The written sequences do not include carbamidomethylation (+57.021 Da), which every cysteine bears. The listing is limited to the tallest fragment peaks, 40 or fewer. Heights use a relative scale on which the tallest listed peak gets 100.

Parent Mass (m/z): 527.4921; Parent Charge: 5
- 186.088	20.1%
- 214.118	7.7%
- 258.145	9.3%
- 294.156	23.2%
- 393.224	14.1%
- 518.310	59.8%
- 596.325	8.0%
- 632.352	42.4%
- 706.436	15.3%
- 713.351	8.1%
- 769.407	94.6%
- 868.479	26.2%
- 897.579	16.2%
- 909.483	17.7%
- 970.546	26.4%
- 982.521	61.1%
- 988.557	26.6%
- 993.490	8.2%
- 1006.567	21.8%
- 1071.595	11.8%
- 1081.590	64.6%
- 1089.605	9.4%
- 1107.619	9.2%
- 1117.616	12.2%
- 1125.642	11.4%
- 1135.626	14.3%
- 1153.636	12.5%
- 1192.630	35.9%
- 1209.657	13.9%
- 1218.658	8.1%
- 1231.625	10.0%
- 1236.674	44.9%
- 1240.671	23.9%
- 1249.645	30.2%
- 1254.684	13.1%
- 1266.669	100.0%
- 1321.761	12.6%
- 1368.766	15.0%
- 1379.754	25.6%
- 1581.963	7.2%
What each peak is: 518.31 = y(4); 632.35 = y(5) +N; 769.41 = y(6) +H; 868.48 = y(7) +V; 982.52 = y(8) +N; 1081.59 = y(9) +V; 1209.66 = y(10) +Q; 1266.67 = y(11) +G; 1379.75 = y(12) +L; 294.16 = b(2) +[Carbamyl]-LH; 393.22 = b(3) +V; 1006.57 = b(9); 1153.64 = b(10) +F; 1254.68 = b(11) +T; 1192.63 = y(10)-NH3; 1249.65 = y(11)-NH3; 988.56 = b(9)-H2O; 1135.63 = b(10)-H2O; 1236.67 = b(11)-H2O; 1125.64 = a(10); 186.09 = int GQ; 214.12 = int VN
Best candidate: [Carbamyl]-LHVKPSISTFTLGQVNVHNPFVR 0.85
Calculated monoisotopic mass: 2632.4238 Da
Intensity explained: 77%
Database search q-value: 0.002
Organism: Nematostella vectensis
Precursor neutral mass: 2632.424 Da
Residues the ladder does not order: L1-H2, K4-T9, P20-R23

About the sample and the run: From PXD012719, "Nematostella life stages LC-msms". The material is from Nematostella vectensis. The peptides result from digestion with trypsin. Instrument used: Q Exactive. Multiply charged fragments may be listed at their singly charged m/z, since the data were charge-deconvoluted.